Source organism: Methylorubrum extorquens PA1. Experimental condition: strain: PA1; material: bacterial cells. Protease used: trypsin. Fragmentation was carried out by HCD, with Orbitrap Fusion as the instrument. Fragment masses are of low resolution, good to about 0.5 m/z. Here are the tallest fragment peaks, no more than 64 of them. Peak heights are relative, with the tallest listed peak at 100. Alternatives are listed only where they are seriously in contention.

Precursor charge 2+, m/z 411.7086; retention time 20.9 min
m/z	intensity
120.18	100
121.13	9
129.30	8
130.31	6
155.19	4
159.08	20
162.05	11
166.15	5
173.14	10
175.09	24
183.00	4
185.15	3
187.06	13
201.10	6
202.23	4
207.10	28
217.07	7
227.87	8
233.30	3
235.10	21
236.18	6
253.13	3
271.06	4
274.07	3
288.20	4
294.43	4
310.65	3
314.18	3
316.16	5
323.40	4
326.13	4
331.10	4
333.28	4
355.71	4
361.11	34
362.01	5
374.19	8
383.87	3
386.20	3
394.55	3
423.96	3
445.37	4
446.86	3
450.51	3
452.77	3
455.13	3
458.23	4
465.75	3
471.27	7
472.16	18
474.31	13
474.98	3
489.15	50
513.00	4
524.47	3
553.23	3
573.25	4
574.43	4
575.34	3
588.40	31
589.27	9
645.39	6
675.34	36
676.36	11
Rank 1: FSVQGER (prob. 98%)
Mods: none; Error: -0.6 ppm; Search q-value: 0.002
Ions assigned: 175.09 = y1, 207.10 = a2, 217.07 = b2-H2O, 235.10 = b2, 316.16 = b3-H2O, 361.11 = y3, 362.01 = y3 M+1, 471.27 = y4-H2O, 472.16 = y4-NH3, 489.15 = y4, 588.40 = y5, 589.27 = y5 M+1, 675.34 = y6, 676.36 = y6 M+1